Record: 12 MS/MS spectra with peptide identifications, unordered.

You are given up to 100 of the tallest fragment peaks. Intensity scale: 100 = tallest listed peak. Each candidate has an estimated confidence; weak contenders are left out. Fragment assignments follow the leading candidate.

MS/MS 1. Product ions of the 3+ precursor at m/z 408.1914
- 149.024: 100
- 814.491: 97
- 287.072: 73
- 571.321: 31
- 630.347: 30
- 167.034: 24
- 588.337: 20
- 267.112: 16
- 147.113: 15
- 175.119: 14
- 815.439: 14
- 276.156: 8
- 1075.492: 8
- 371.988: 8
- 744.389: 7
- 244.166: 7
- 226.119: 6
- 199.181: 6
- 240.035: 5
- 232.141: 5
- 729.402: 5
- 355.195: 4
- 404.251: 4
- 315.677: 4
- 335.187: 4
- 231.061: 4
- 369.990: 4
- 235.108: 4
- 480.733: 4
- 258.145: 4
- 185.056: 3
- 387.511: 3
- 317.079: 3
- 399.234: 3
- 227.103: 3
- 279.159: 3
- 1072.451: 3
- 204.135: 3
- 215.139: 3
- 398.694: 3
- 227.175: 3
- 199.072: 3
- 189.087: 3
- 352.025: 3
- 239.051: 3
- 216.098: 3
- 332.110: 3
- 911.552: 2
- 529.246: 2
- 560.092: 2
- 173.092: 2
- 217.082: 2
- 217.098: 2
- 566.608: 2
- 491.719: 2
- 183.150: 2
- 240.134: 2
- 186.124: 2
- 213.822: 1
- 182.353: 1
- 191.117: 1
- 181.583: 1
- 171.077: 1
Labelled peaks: y1 147.113; y2 276.156; y3 404.251; y5 630.347; y5 2+ 315.677; y6 744.389; y8 2+ 480.733; y9 1075.492; y2-H2O 258.145; y9-H2O 2+ 529.246; a2 235.108
Assignment: FDDTNPEKEK, 90%
Elemental formula: C52H79N13O21
Monoisotopic mass: 1221.5513 Da
Source protein: Bifunctional glutamate/proline--tRNA ligase (Eprs1, Q8CGC7)
Organism: Mus musculus

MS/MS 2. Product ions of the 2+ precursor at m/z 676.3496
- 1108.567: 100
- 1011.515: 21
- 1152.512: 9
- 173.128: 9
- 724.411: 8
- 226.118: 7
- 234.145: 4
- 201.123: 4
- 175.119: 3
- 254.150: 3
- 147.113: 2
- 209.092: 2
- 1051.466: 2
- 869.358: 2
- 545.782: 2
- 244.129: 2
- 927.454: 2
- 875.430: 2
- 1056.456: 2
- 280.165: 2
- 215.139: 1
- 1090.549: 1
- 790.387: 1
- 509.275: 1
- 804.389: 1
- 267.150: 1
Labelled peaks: y1 147.113; y2 234.145; y9 1011.515; y10 1108.567; b2 244.129; y10-H2O 1090.549; y10-H2O 2+ 545.782; b2-H2O 226.118
Assignment: DKPPDFAYLASK, 90%
Elemental formula: C63H94N14O19
Monoisotopic mass: 1350.6820 Da
Source protein: RNA N(6)-adenosine-methyltransferase METTL16 (Mettl16, Q9CQG2)
Organism: Mus musculus

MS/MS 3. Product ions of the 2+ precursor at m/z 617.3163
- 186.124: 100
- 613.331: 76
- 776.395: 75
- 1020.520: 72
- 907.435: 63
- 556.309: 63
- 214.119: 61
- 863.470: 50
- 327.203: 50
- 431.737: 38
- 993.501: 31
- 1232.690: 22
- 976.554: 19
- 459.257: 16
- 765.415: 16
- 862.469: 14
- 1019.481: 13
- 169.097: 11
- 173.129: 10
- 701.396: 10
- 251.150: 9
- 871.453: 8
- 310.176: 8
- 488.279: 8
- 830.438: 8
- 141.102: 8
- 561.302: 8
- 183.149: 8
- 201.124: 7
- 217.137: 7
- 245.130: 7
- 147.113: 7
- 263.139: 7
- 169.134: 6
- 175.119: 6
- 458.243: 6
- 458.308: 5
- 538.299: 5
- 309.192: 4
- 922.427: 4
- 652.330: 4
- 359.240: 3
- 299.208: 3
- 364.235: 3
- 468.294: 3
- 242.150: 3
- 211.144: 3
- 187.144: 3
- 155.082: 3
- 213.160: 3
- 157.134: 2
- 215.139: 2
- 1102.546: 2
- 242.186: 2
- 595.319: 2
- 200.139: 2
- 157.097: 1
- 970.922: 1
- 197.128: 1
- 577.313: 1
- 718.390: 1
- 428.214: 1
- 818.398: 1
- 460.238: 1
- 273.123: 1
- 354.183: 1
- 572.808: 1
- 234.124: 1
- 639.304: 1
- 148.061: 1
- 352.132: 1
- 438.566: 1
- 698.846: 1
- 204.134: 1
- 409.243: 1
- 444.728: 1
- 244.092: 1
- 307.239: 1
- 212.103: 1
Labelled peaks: y1 147.113; y2 204.134; y5 459.257; y6 556.309; y7 613.331; y8 776.395; y9 907.435; y10 1020.520; b2 214.119; b3 327.203; b4 458.243; y6-H2O 538.299; y7-H2O 595.319; b3-H2O 309.192; b3-NH3 310.176; a2 186.124; a3 299.208; int GP 155.082; int VL 213.160; int LM-CO 217.137; int LM 245.130; int MYG 352.132
Assignment: NVLMYGPPGTGK, 99%
Elemental formula: C55H88N14O16S
Monoisotopic mass: 1232.6223 Da
Source protein: ATPase family AAA domain-containing protein 3A (Atad3a, Q925I1)
Organism: Mus musculus

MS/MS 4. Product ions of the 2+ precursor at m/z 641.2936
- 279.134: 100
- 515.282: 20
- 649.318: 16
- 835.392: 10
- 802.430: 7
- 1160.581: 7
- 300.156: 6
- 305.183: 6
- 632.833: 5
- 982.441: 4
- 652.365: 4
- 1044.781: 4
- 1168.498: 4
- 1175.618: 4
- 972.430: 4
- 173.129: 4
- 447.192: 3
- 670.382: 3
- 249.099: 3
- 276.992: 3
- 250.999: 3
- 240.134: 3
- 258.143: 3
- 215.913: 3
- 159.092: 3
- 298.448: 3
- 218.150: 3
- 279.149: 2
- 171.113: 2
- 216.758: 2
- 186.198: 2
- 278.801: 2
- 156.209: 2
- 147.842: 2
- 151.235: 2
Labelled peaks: y2 218.150; y3 305.183; y6 649.318; y7 835.392; y8 982.441; y10 1168.498; b2 171.113; b3 300.156; b4 447.192; Imm-W 159.092
Assignment: LGEM(ox)WSEQSAK, 99%
Elemental formula: C54H84N14O20S
Monoisotopic mass: 1280.5707 Da
Source protein: High mobility group protein B2 (Hmgb2, P30681)
Organism: Mus musculus

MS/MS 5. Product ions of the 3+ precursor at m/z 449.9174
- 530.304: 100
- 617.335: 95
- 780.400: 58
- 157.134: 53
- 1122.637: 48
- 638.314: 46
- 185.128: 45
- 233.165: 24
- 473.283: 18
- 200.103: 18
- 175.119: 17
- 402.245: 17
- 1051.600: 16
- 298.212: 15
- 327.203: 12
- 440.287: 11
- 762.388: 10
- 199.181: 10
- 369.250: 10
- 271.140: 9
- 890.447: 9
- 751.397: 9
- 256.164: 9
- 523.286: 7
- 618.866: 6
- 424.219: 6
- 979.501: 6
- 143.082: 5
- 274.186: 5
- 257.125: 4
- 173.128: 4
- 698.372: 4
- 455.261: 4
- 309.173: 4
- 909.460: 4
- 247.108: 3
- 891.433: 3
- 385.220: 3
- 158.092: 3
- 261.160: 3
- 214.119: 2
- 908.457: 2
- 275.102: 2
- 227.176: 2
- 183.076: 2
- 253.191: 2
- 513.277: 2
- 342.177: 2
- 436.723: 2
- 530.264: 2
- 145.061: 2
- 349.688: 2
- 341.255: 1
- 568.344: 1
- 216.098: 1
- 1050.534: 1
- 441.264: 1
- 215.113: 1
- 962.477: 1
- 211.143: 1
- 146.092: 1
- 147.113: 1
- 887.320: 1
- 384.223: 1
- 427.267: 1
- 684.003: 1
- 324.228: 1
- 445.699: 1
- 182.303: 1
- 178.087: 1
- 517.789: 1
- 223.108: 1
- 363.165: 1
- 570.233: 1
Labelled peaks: y1 175.119; y2 274.186; y3 402.245; y4 473.283; y5 530.304; y6 617.335; y6 2+ 309.173; y7 780.400; y8 908.457; y9 979.501; y10 1050.534; b2 185.128; b3 298.212; b4 369.250; b5 440.287; b6 568.344; y1-NH3 158.092; y3-NH3 385.220; y5-NH3 513.277; y7-H2O 762.388; y8-H2O 890.447; y8-NH3 891.433; y9-NH3 962.477; a2 157.134; a4 341.255; int AA 143.082; int SG 145.061; int LI-CO 199.181; int AQ 200.103; int SGA 216.098; int LI 227.176; int IAA 256.164; int GAQ 257.125; int AAQ 271.140; int AQY 363.165; int IAAQ 384.223
Assignment: ALIAAQYSGAQVR, 99%
Elemental formula: C59H98N18O18
Monoisotopic mass: 1346.7306 Da
Source protein: Elongation factor 1-gamma (Eef1g, Q9D8N0)
Organism: Mus musculus

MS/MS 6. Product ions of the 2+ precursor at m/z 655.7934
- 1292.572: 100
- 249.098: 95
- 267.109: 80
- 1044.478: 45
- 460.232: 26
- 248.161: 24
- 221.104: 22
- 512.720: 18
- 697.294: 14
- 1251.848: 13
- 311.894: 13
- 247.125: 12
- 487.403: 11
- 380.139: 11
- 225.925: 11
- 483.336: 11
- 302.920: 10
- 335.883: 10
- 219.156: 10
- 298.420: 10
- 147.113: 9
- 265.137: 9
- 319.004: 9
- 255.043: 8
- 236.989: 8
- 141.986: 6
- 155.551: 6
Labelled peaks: y1 147.113; y2 248.161; y9 1044.478; b2 267.109; b6 697.294; b2-H2O 249.098; b3-H2O 380.139
Assignment: EHMDAINHDTK, 90%
Elemental formula: C53H83N17O20S
Monoisotopic mass: 1309.5721 Da
Source protein: Structural maintenance of chromosomes protein 3 (Smc3, Q9CW03)
Organism: Mus musculus

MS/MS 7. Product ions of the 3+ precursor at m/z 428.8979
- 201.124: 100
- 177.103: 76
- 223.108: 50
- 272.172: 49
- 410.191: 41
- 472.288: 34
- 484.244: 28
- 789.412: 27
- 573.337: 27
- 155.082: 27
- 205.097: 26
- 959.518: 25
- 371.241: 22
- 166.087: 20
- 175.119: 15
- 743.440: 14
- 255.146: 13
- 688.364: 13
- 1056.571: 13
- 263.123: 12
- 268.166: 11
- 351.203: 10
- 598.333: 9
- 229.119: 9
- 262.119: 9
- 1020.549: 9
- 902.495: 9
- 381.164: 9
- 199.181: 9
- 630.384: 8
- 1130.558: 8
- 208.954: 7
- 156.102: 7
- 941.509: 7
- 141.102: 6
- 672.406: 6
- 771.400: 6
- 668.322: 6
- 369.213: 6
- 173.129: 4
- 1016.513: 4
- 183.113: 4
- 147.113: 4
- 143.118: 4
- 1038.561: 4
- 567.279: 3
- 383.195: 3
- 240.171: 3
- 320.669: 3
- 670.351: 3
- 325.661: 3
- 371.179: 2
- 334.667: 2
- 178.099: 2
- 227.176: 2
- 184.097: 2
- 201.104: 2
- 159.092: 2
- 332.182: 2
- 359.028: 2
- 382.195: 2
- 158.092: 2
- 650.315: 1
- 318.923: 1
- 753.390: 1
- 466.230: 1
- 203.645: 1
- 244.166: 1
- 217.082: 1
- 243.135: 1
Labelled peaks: y1 175.119; y2 272.172; y3 371.241; y4 472.288; y5 573.337; y6 688.364; y7 789.412; y8 902.495; y9 959.518; y10 1056.571; b2 229.119; b4 383.195; y1-NH3 158.092; y2-NH3 255.146; y6-H2O 670.351; y7-H2O 771.400; y9-H2O 941.509; y10-H2O 1038.561; a2 201.124; int PG 155.082; int TD 217.082; int IPG 268.166; int PGLT 369.213; int PGLTD 484.244
Assignment: DIPGLTDTTVPR, 99%
Elemental formula: C55H93N15O20
Monoisotopic mass: 1283.6721 Da
Source protein: Small ribosomal subunit protein eS6 (Rps6, P62754)
Organism: Mus musculus

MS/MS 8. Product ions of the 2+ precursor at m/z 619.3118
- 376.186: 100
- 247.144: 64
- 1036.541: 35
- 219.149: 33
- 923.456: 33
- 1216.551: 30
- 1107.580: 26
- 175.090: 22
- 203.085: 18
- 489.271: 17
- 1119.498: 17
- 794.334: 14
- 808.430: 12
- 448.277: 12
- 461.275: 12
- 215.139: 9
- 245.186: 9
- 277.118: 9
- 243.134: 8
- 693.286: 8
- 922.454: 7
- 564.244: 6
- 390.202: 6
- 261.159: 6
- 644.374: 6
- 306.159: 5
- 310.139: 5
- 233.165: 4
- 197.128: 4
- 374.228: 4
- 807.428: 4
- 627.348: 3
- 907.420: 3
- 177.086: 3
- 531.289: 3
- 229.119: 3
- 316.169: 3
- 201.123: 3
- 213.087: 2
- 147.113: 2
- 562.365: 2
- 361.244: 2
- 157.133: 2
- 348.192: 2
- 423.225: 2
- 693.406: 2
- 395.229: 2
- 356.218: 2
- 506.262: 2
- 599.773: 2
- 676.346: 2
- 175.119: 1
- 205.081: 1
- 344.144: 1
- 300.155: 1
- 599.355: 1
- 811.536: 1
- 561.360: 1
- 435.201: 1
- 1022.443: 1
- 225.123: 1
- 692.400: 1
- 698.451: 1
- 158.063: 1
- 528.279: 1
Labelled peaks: y1 147.113; y3 361.244; y4 448.277; y5 561.360; y6 692.400; y7 807.428; y8 922.454; b2 203.085; b3 316.169; a2 175.090
Assignment: MALDDMISTLK, 90%
Elemental formula: C52H92N12O18S2
Monoisotopic mass: 1236.6094 Da
Source protein: T-complex protein 1 subunit gamma (Cct3, P80318)
Organism: Mus musculus

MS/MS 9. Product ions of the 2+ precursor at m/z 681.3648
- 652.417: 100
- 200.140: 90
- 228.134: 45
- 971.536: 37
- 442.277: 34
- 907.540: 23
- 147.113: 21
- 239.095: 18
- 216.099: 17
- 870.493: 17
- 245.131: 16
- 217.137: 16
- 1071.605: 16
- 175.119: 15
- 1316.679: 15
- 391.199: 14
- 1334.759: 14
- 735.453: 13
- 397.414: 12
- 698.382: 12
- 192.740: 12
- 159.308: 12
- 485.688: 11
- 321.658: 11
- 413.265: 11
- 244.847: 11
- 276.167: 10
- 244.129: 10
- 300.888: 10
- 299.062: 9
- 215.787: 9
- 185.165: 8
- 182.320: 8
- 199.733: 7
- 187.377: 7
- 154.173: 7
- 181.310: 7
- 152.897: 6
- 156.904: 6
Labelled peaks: y1 175.119; y4 442.277; y6 652.417; y8 870.493; y9 971.536; b2 228.134; b3 391.199; y7-CH4SO 735.453; y9-CH4SO 907.540; a2 200.140
Assignment: NLYTAM(ox)PLPIGR, 99%
Elemental formula: C61H100N16O17S
Monoisotopic mass: 1360.7173 Da
Source protein: Protein argonaute-2 (Ago2, Q8CJG0)
Organism: Mus musculus

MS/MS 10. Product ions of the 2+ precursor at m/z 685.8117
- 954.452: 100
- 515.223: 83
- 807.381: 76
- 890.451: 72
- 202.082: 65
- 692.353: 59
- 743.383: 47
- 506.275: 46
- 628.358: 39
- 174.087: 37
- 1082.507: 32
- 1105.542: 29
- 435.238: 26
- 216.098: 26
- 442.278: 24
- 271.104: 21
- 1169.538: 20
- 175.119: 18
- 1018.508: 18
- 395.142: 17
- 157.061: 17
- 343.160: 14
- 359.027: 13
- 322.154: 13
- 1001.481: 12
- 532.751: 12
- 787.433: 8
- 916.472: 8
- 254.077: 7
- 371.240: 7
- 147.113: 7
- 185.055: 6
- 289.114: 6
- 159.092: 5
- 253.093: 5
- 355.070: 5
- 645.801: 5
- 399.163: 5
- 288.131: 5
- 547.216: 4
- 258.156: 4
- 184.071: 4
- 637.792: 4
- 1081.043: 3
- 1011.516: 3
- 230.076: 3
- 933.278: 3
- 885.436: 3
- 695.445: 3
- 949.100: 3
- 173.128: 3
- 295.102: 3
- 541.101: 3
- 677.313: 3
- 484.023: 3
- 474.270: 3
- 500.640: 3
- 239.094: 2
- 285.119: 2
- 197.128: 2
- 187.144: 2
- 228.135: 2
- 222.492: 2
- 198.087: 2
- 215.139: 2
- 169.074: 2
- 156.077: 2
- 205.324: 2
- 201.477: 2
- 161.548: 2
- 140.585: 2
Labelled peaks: y1 175.119; y2 322.154; y3 435.238; y4 506.275; y5 692.353; y6 807.381; y7 954.452; y8 1082.507; y9 1169.538; b2 202.082; b3 289.114; y2-CH4SO 258.156; y3-CH4SO 371.240; y4-CH4SO 442.278; y5-CH4SO 628.358; y6-CH4SO 743.383; y7-CH4SO 890.451; y8-CH4SO 1018.508; y8-H2O 2+ 532.751; y9-CH4SO 1105.542; b2-H2O 184.071; b2-NH3 185.055; b3-H2O 271.104; b4-H2O 399.163; b5-NH3 547.216; a2 174.087; int SQ-H2O 198.087; int SQ 216.098; Imm-W 159.092
Assignment: NSSQFDWALM(ox)R, 99%
Elemental formula: C59H87N17O19S
Monoisotopic mass: 1369.6085 Da
Source protein: Leucine-rich PPR motif-containing protein, mitochondrial (Lrpprc, Q6PB66)
Organism: Mus musculus

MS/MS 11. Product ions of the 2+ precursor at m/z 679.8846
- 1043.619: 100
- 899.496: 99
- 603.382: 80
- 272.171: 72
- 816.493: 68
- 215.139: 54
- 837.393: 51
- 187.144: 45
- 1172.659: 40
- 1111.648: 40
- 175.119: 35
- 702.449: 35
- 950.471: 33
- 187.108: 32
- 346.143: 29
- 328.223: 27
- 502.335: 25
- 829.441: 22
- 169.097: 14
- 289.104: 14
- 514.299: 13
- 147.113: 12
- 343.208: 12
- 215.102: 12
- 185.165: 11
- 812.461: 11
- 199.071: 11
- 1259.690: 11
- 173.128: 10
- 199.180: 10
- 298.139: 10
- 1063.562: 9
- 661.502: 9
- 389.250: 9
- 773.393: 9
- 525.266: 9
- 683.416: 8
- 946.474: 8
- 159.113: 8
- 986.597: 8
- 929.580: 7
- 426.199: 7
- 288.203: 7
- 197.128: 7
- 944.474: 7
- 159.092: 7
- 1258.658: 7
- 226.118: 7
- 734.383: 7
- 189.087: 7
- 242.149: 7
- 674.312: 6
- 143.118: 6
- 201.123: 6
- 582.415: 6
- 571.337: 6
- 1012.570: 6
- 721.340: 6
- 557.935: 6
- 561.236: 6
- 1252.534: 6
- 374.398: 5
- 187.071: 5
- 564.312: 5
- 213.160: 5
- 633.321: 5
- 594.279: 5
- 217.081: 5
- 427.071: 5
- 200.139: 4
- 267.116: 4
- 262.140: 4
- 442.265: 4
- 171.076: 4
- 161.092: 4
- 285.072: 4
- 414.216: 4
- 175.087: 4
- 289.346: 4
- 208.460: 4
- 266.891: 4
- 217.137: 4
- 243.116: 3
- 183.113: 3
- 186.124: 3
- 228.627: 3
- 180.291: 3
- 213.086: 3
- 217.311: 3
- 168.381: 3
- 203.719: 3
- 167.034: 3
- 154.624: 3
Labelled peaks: y1 175.119; y2 288.203; y3 389.250; y4 502.335; y5 603.382; y6 702.449; y7 816.493; y8 929.580; y9 986.597; y10 1043.619; y11 1172.659; y12 1259.690; b2 187.108; b2-H2O 169.097; b3-H2O 298.139; b6-H2O 525.266; a2 159.113; int LTI 328.223
Assignment: VSEGGLNVTLTIR, 99%
Elemental formula: C58H103N17O20
Monoisotopic mass: 1357.7565 Da
Source protein: Poly(rC)-binding protein 3 (Pcbp3, P57722)
Organism: Mus musculus

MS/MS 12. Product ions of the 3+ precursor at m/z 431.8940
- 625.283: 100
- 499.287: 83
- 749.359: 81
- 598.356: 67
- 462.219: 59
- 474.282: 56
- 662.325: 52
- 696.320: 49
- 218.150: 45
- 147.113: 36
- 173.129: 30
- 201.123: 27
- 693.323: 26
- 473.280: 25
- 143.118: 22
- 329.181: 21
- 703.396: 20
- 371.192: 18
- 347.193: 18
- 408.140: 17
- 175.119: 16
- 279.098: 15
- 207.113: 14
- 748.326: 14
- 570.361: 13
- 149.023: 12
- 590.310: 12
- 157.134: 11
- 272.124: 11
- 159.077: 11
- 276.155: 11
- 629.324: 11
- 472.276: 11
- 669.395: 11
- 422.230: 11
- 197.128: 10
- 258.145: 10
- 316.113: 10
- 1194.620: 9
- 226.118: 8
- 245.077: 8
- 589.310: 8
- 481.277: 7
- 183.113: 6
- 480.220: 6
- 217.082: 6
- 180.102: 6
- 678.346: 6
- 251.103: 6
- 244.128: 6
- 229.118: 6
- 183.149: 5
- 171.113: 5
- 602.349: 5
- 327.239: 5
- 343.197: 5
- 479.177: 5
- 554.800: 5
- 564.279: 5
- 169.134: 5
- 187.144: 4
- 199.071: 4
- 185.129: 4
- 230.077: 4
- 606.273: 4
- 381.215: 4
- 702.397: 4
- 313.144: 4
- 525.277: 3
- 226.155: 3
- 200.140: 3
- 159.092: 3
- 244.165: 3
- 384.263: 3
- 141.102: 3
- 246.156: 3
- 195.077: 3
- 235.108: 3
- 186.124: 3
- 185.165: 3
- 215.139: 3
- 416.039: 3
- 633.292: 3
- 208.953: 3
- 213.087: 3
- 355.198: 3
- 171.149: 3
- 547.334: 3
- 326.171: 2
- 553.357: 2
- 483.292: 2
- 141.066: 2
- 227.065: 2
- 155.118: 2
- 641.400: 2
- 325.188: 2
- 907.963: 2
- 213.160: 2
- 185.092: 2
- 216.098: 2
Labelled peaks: y1 147.113; y2 218.150; y3 347.193; y4 462.219; y5 625.283; y5 2+ 313.144; y6 696.320; b3 327.239; b4 384.263; b5 499.287; b6 598.356; b7 669.395; y2-H2O 200.140; y2-NH3 201.123; y3-H2O 329.181; b3-H2O 2+ 155.118; b5-H2O 481.277; a6 570.361; a7 641.400; int VA-CO 143.118; int VA 171.113; int AY-CO 207.113; int DE-CO 217.082; int DE-H2O 227.065; int AY 235.108; int DE 245.077; int YD-CO 251.103; int VGD 272.124; int YD 279.098; int DEA 316.113; int VVGD 371.192; int YDE 408.140; int AYDE 479.177
Assignment: KVVGDVAYDEAK, 99%
Elemental formula: C57H92N14O20
Monoisotopic mass: 1292.6612 Da
Source protein: C-1-tetrahydrofolate synthase, cytoplasmic (Mthfd1, Q922D8)
Organism: Mus musculus

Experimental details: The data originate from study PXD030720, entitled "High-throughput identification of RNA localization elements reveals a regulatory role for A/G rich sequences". The sample is from Mus musculus. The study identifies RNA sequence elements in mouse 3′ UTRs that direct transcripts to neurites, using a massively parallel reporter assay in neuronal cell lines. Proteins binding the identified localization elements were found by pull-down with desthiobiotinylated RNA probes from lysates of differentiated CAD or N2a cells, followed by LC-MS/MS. The peptides result from digestion with trypsin. The peptides were measured on Q Exactive HF. The peak lists were processed by MaxQuant, which moves fragments of known charge to their 1+ m/z.